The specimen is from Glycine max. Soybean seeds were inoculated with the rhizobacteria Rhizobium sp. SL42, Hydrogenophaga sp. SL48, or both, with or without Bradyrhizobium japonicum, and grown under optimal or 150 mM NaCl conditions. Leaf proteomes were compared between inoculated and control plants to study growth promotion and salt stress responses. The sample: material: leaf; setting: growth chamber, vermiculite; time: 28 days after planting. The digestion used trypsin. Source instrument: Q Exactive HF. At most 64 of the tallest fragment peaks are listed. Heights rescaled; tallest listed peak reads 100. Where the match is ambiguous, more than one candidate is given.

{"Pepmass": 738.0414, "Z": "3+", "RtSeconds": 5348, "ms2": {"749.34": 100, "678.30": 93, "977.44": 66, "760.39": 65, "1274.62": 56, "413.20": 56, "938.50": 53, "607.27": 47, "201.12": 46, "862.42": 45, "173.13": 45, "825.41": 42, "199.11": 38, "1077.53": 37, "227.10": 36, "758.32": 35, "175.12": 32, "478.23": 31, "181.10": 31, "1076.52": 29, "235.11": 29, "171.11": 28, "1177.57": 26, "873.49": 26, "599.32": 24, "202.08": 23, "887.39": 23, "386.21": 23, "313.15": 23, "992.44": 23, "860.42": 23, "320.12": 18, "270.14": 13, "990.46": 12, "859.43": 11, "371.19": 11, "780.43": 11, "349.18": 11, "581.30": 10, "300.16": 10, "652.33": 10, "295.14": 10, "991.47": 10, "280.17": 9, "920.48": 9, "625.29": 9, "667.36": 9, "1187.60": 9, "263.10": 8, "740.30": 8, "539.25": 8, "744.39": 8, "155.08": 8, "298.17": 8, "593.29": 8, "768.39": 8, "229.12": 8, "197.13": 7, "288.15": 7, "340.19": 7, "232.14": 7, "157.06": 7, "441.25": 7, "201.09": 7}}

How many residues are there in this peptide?
Residue count: 22.

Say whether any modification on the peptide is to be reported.
No, nothing to report.

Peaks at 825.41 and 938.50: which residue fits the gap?
The spacing of 113.09 matches leucine or isoleucine (L/I), whose residue mass is 113.08.

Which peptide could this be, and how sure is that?
* GTKPGSAPEIPTVDLAAEESSR, probability 0.99

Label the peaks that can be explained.
ion	m/z
int(PG)	155.08
int(PT-CO)	171.11
int(TV-CO)	173.13
y1	175.12
int(PT-H2O)	181.10
int(PT)	199.11
int(AE)	201.09
int(TV)	201.12
int(PE)	227.10
int(DL)	229.12
b3-NH3	270.14
int(PTV-H2O)	280.17
int(PTV)	298.17
b7++	300.16
int(PGSA)	313.15
int(PEI)	340.19
y3	349.18
int(DLAA)	371.19
b9++	413.20
b5	441.25
y4	478.23
int(PGSAPE)	539.25
b7-H2O	581.30
b7	599.32
y5	607.27
y6	678.30
y7	749.34
b9	825.41
b18-NH3++	859.43
y8	862.42
b10-H2O	920.48
b10	938.50
y9	977.44
y10	1076.52
y10 iso1	1077.53
y11	1177.57
y12	1274.62

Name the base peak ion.
The signal at m/z 749.34 is annotated y7: the last 7 residues (AAEESSR), charge 1+.

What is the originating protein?
Fe2OG dioxygenase domain-containing protein (LOC100813145, A0A0R0J536), residues 90 to 111.

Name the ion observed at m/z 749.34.
m/z 749.34, ion y7, the last 7 residues (AAEESSR), charge 1+.